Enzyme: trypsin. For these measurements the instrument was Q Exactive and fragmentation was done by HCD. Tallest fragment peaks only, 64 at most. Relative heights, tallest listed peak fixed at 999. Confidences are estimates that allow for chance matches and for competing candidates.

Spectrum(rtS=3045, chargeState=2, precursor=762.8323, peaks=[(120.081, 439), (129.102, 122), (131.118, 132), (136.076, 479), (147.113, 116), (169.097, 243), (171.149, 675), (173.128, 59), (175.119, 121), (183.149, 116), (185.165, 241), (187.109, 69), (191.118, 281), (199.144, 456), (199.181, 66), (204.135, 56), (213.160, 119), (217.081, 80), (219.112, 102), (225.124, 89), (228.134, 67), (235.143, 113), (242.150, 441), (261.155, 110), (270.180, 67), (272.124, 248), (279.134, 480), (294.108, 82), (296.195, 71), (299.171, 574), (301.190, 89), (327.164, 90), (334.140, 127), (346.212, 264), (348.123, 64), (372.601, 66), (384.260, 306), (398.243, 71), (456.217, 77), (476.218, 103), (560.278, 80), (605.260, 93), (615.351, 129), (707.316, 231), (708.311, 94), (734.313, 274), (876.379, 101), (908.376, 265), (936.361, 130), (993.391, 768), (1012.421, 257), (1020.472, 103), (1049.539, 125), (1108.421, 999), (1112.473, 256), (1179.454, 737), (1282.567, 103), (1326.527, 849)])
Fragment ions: y1 +R at 175.119 | y3 +WD at 476.218 | y4 +E at 605.260 | y5 +E at 734.313 | y7 +SD at 936.361 | y8 +G at 993.391 | y9 +D at 1108.421 | y10 +A at 1179.454 | y11 +F at 1326.527 | b2 +VV at 199.144 | b3 +F at 346.212 | a2 at 171.149 | internal-FA-CO at 191.118 | internal-FA at 219.112 | internal-FAD at 334.140 | immonium F at 120.081
ID: VVFADGSDEEWDR
Conf.: 99%
Mods: none
Chemical formula: C66H93N17O25
Monoisotopic mass: 1523.6529 Da
Mass error: -1.8 ppm
Measured neutral mass: 1523.650 Da